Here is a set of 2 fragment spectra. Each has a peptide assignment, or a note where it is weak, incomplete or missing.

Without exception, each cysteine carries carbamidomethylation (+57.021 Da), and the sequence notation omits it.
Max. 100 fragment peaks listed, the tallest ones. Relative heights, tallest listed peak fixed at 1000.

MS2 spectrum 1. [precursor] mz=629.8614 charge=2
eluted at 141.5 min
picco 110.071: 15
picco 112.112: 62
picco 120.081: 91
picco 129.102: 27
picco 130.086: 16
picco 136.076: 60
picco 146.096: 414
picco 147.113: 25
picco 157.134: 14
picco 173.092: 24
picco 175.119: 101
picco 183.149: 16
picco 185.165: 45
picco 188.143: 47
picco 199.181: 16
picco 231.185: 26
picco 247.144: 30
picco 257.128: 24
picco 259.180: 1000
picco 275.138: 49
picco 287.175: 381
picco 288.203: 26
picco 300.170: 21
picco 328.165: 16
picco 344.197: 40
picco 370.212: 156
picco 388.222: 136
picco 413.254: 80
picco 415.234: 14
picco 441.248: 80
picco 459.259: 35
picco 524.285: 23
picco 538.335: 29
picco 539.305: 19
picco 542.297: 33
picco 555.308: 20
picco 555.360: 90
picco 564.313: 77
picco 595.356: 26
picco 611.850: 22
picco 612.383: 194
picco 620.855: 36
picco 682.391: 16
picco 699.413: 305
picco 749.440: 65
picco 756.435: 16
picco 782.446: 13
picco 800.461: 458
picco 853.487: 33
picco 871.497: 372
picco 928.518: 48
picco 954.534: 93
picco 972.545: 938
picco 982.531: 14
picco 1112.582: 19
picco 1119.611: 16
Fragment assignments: y1 +R = 175.119, y2 +L = 288.203, y5 +PGL = 555.360, y6 +G = 612.383, y7 +S = 699.413, y8 +T = 800.461, y9 +A = 871.497, y10 +T = 972.545, y11 +F = 1119.611, b2 +(+26)-LF = 287.175, b3 +T = 388.222, b4 +A = 459.259, y5-NH3 = 538.335, y6-NH3 = 595.356, y7-NH3 = 682.391, y8-H2O = 782.446, y9-H2O = 853.487, y10-H2O = 954.534, b3-H2O = 370.212, b4-H2O = 441.248, b5-H2O = 542.297, a1 = 112.112, a2 = 259.180, precursor-H2O²⁺ = 620.855, internal-TA = 173.092, F immonium = 120.081
Sequence: (+26)-LFTATSGPGLLR
Confidence: 0.80
Next best: something else (confidence 0.20)
Precursor neutral mass: 1257.708 Da

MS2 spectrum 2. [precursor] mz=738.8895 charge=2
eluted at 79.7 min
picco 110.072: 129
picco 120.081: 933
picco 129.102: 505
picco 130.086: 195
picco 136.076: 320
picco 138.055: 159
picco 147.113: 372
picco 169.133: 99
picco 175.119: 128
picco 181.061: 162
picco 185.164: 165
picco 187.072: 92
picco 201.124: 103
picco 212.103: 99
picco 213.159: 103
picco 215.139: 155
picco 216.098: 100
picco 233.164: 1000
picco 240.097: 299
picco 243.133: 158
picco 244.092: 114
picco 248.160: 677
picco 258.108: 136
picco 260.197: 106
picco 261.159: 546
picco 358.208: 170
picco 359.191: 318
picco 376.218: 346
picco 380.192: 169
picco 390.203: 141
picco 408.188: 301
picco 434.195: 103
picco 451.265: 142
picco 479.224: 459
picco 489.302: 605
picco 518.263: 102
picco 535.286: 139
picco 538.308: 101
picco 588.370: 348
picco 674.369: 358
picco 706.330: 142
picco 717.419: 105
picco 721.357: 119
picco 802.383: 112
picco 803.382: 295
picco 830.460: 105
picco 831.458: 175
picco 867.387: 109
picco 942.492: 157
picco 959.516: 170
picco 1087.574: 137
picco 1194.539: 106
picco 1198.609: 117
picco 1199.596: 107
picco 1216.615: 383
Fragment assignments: y1 +K = 147.113, y2 +T = 248.160, y3 +Q = 376.218, y4 +L = 489.302, y5 +V = 588.370, y6 +Q(deam) = 717.419, y7 +N = 831.458, y8 +Q = 959.516, y9 +Q = 1087.574, y10 +E = 1216.615, b2 +FL = 261.159, b3 +E = 390.203, b4 +Q = 518.263, y1-H2O = 129.102, y1-NH3 = 130.086, y3-H2O = 358.208, y3-NH3 = 359.191, y8-NH3 = 942.492, y9-H2O²⁺ = 535.286, y10-H2O = 1198.609, y10-NH3 = 1199.596, a2 = 233.164, internal-VL-CO = 185.164, internal-VL = 213.159, internal-LE-CO = 215.139, internal-NQ(deam)-CO = 216.098, internal-EQ-H2O = 240.097, internal-LE = 243.133, internal-NQ(deam) = 244.092, internal-EQ = 258.108, F immonium = 120.081
Sequence: FLEQQNQ(deam)VLQTK
Confidence: 0.70
Next best: FLEQQN(deam)QVLQTK (confidence 0.25)
Precursor neutral mass: 1475.764 Da

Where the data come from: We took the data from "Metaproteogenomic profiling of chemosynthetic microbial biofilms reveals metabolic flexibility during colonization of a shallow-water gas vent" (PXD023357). The sample: organism: microbial mat metagenome (Epsilon- and Gammaproteobacteria); material: filamentous microbial biofilm; setting: shallow-water marine gas vent, about 3 m depth; extract: total protein, Laemmli buffer and urea, in-gel trypsin digest; method: label-free nanoLC-MS/MS, C18, Q Exactive HF, data-dependent acquisition. Proteins were cut into peptides with trypsin.